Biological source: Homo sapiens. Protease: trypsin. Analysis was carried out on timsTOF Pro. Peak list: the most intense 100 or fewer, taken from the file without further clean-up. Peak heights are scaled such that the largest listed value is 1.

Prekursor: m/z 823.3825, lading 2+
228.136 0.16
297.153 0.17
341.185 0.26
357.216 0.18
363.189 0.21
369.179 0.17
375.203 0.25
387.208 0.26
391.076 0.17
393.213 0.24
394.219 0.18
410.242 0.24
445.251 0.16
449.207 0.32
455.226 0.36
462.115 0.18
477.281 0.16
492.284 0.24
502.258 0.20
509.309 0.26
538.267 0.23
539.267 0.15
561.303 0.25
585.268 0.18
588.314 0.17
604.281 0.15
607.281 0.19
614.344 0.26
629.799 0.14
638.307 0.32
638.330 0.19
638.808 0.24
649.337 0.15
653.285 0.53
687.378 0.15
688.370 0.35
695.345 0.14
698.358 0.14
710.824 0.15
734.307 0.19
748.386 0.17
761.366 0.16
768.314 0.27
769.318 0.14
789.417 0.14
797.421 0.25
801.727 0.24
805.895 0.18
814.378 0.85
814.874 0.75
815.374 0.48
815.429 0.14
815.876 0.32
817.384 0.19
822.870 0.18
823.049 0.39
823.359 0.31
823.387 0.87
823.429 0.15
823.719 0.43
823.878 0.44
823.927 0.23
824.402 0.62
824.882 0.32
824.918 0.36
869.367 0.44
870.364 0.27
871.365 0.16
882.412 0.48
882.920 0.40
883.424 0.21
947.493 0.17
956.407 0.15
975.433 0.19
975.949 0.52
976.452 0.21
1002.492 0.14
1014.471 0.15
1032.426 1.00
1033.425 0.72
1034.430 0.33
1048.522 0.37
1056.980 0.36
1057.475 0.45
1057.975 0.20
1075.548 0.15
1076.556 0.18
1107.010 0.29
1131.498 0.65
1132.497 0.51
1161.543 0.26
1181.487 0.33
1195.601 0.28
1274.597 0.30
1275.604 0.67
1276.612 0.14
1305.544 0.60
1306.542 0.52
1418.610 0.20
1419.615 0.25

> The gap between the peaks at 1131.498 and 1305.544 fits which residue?
Delta = 174.046; match: cysteine (C) with propionamide (residue mass 174.046).

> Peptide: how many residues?
The peptide is 13 residues long.

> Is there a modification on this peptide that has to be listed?
Yes. What should be reported: propionamide on C4.

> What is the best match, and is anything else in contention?
QVIC(+71.04)VYTDDFTDR
Confidence: 0.98
Other candidates: none close

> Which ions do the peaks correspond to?
1032.426: y8; 823.387: prec 2+; 814.378: prec-H2O 2+; 814.874: prec-H2O 2+ M+1; 1033.425: y8 M+1; 1131.498: y9; 1305.544: y10; 653.285: y5; 1306.542: y10 M+1; 1132.497: y9 M+1; 815.374: prec-H2O 2+ M+2; 869.367: y7; 1034.430: y8 M+2; 815.876: prec-H2O 2+ M+3; 870.364: y7 M+1; 768.314: y6; 614.344: b5; 387.208: internal-VIC(+71.04); 1419.615: y11 M+1; 538.267: y4; 1418.610: y11; 228.136: b2; 871.365: y7 M+2; 539.267: y4 M+1; 769.318: y6 M+1

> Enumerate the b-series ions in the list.
b2 and b5.

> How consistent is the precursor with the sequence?
By calculation the m/z is 823.3800, which means an error of +3.1 ppm.

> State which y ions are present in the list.
y4, y5, y6, y7, y8, y9, y10 and y11.